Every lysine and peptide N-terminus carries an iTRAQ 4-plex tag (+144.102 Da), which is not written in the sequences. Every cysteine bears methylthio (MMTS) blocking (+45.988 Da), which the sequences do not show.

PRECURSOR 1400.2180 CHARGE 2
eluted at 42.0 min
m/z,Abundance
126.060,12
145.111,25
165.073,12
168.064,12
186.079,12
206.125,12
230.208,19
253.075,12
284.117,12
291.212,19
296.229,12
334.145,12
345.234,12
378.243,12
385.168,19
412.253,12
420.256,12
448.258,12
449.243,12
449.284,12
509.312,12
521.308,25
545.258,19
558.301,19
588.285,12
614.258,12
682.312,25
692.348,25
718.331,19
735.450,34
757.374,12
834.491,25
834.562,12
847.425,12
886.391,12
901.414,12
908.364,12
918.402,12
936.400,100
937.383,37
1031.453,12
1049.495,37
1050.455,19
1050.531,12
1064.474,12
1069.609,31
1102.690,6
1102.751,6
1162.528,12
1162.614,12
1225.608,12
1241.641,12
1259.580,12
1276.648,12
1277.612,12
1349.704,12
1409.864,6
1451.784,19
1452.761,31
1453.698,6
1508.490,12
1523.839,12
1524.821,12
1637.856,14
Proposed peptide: ISMSEEDLLNAPGETYAVTLTEK (probable)
Modifications: only the fixed ones; Molecular formula: C116[13C]6H199N27[15N]2O43S; Matched intensity: 35%; Protein match: Plastocyanin (COLO4_26078, A0A1R3HZ20); Residues: 123-145
Peaks accounted for: y1 = 291.212, y2 = 420.256, y3 = 521.308, y5 = 735.450, y6 = 834.491, y12 = 1452.761, y14 = 1637.856, b5 = 692.348, b7 = 936.400, b8 = 1049.495, b7-H2O = 918.402, b10-NH3 = 1259.580, int. PGET = 385.168, int. LLNA = 412.253

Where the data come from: The biological material was derived from Corchorus olitorius. The study asks how the extracellular matrix (cell wall) proteome of jute seedlings changes over time after infection with the stem rot fungus Macrophomina phaseolina. An uninfected control and samples taken at 24, 48 and 96 hours post infection were labelled with iTRAQ 4-plex, pooled, split by SCX into eight fractions and analysed by LC-MS/MS, with four biological replicates described. ECM proteins extracted with CaCl2 buffer from seedlings, acetone washed, trypsin digested, iTRAQ 4-plex labelled, pooled, SCX fractionated into 8 fractions, nanoLC-MS/MS on TripleTOF 6600 in IDA mode. Conditions of this sample: run type: fraction series; material: seedling extracellular matrix; extract: CaCl2-extracted cell wall proteins; itraq mix: uninfected control (114), Macrophomina phaseolina infected 24 h (115), 48 h (116), 96 h (117); fraction: SCX fraction 3. The protease used was trypsin. Spectra from TripleTOF 6600.